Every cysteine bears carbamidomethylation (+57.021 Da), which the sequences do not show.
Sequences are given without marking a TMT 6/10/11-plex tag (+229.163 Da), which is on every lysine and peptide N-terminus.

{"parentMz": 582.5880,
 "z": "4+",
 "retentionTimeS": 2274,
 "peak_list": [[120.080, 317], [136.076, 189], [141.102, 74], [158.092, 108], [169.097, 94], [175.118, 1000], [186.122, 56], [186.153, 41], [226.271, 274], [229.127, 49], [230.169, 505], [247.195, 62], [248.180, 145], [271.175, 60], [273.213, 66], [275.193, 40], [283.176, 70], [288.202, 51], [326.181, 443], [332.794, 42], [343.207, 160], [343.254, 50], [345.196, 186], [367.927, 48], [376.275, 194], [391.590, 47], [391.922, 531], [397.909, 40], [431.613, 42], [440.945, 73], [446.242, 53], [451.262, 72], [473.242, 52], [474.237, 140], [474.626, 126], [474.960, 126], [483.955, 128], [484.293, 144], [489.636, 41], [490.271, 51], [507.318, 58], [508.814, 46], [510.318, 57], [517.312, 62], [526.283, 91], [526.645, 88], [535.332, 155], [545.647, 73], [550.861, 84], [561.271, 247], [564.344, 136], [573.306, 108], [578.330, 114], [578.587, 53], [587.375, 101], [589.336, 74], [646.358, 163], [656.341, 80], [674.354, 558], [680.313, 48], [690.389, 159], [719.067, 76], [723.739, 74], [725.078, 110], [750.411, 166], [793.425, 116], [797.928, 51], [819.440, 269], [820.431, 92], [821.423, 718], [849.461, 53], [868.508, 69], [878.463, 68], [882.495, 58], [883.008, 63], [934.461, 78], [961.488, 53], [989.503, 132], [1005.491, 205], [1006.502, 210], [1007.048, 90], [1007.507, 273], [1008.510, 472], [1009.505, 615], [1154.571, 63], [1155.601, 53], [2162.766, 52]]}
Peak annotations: 175.118 [y1 +R], 288.202 [y2 +L], 451.262 [y3 +Y], 564.344 [y4 +L], 750.411 [y6 +GE], 878.463 [y7 +Q], 1007.507 [y8 +E], 1154.571 [y9 +F], 587.375 [b4^2], 391.922 [b4^3], 440.945 [b5^3 +F], 483.955 [b6^3 +E], 526.645 [b7^3 +Q], 545.647 [b8^3 +G], 882.495 [b9^2 +E], 158.092 [y1-NH3], 271.175 [y2-NH3], 989.503 [y8-H2O], 578.330 [precursor-NH3^4], 120.080 [imm. F], 136.076 [imm. Y], 230.169 [whole tag], 484.293 [b6^3 iso1]
Best candidate: KKNDFEQGELYLR
Certainty: 0.99
Mods: only the fixed ones; Formula: C97[13C]12H174N23[15N]3O29; Calculated mass: 2326.3254 Da; Intensity explained: 35%; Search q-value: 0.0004; Protein match: Serine beta-lactamase-like protein LACTB, mitochondrial (LACTB, P83111); Protein positions: 283-295; Species: Homo sapiens; Measured neutral mass: 2326.323 Da

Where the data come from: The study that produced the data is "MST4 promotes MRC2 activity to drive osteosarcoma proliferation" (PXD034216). Species: Homo sapiens. Protease: trypsin. Recorded with HCD fragmentation (instrument: Orbitrap Fusion).